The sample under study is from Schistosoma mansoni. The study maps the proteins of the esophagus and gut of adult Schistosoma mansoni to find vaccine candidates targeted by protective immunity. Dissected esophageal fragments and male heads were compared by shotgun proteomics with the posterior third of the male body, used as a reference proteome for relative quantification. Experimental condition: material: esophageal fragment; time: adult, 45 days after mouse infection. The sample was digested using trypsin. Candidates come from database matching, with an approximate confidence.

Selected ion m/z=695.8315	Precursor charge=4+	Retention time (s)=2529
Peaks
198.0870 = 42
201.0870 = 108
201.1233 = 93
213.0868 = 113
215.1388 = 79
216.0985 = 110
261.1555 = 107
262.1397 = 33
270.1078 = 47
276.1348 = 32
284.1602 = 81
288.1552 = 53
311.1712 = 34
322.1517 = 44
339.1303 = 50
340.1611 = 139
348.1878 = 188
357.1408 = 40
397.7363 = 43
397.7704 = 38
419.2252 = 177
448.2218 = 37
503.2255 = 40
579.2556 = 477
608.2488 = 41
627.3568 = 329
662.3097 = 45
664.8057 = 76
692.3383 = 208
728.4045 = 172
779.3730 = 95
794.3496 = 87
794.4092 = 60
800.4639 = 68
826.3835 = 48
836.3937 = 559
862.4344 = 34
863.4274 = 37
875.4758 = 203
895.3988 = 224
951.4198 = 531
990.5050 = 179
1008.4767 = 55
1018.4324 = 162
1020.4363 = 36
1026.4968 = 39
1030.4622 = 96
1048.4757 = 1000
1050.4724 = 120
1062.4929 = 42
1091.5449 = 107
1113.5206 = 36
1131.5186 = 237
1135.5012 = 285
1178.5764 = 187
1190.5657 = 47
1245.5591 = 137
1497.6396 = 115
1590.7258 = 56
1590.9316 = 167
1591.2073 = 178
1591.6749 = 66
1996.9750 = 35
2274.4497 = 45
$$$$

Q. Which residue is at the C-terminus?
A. Lysine, i.e. K.

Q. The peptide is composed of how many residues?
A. Its length is 27 residues.

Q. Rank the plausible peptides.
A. TTHYGHTGYLNTVTVSPDGSLC(cam)ASGGK
Conf.: firm

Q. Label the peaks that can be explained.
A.
NT-H2O internal 198.0870
TV internal 201.1233
PD internal 213.0868
NT internal 216.0985
y3 261.1555
PDG internal 270.1078
VSP internal 284.1602
TVS internal 288.1552
b3-H2O 322.1517
b3 340.1611
y4 348.1878
SPDG internal 357.1408
y5 419.2252
GYLN internal 448.2218
b4 503.2255
y6 579.2556
b12-H2O²⁺ 664.8057
y7 692.3383
y8 779.3730
y9 836.3937
y10 951.4198
b9 1018.4324
y11-H2O 1030.4622
y11 1048.4757
b10-H2O 1113.5206
b10 1131.5186
y12 1135.5012
b11 1245.5591

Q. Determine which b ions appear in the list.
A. b3, b4, b9, b10 and b11.

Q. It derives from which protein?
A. Small ribosomal subunit protein RACK1 (Q8T6T3), residues 186 to 212 (not unique: other genes encoding it, 1).

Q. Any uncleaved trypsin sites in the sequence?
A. No site was missed.

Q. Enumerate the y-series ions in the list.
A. y3, y4, y5, y6, y7, y8, y9, y10, y11 and y12.